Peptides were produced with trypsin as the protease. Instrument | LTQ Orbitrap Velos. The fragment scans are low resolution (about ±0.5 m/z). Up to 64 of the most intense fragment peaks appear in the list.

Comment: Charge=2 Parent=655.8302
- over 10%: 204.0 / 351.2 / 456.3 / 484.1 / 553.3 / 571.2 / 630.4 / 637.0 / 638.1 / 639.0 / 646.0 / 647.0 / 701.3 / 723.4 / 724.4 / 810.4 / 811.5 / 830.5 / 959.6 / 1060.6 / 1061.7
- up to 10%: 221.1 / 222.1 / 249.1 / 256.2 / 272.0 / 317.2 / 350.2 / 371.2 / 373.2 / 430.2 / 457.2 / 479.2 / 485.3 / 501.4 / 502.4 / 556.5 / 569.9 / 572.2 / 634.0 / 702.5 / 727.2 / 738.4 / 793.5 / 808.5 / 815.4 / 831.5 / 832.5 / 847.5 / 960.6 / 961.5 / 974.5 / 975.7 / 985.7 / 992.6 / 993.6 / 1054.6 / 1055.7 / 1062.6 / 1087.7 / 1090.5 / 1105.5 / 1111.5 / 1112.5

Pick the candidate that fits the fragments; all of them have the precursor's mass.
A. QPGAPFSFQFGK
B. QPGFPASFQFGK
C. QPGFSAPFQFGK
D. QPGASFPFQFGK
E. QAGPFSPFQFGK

Answer: E
For the b and y ions, the match counts are 6 for A, 6 for B, 7 for C, 6 for D and 11 for E.

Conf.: 99%
Ion assignments: 204.0 (y_2+); 351.2 (y_3+); 484.1 (b_5-NH3+); 501.4 (b_5+); 571.2 (b_6-NH3+); 572.2 (b_6-NH3+ isotope); 647.0 (p-H2O++); 723.4 (y_6+); 724.4 (y_6+ isotope); 793.5 (y_7-NH3+); 810.4 (y_7+); 811.5 (y_7+ isotope); 815.4 (b_8-NH3+); 1054.6 (y_9+); 1055.7 (y_9+ isotope); 1090.5 (b_10-NH3+); 1111.5 (y_10+); 1112.5 (y_10+ isotope)